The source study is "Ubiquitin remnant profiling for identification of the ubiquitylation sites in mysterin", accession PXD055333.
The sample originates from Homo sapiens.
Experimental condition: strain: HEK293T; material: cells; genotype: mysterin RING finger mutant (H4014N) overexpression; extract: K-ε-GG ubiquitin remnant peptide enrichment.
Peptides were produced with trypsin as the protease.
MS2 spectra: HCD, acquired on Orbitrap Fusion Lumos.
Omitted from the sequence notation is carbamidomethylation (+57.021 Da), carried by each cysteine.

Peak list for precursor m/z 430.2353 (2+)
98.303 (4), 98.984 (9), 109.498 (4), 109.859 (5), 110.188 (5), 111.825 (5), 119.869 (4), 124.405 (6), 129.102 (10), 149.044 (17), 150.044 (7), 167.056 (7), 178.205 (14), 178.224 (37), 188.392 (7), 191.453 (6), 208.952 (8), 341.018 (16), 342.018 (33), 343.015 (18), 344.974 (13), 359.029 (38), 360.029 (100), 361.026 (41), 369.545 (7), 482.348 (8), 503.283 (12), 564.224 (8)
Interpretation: KNNLENK - tentative
Measured neutral mass: 858.456 Da
Fragment matches: 503.283 (y_4) | 129.102 (y_1-H2O)